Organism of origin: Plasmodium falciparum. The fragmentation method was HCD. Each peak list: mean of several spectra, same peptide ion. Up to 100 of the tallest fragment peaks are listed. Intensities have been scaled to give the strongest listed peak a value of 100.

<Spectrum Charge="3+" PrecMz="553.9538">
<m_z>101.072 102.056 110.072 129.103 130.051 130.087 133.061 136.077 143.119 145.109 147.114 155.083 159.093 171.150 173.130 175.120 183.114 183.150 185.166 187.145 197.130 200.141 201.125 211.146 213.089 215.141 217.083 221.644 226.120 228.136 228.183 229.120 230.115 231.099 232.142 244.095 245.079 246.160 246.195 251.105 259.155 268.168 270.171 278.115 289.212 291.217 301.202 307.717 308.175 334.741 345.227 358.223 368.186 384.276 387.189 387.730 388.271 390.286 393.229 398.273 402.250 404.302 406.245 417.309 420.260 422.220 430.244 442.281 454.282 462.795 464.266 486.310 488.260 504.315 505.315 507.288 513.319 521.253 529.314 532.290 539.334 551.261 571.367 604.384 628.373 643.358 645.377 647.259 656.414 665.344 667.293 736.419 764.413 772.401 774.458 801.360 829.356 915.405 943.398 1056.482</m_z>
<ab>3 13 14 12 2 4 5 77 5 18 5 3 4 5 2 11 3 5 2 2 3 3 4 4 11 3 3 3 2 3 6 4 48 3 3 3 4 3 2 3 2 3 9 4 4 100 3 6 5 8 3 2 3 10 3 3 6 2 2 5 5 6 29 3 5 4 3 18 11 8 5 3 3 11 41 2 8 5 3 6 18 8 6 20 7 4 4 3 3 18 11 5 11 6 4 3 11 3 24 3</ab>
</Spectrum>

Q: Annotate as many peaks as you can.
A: 291.22 y1, 406.25 y2, 505.32 y3, 604.38 y4, 308.18 b1, 422.22 b2, 551.26 b3, 829.36 b5, 943.40 b6, 1056.48 b7, 801.36 a5, 915.41 a6, 102.06 imm(E), 136.08 imm(Y), 145.11 tag ion

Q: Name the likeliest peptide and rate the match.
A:
1. [iTRAQ4plex]-YNEDYNIVVDK[iTRAQ4plex] [high]

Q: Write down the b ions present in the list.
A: b1, b2, b3, b5, b6 and b7.

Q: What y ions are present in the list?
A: y1, y2, y3 and y4.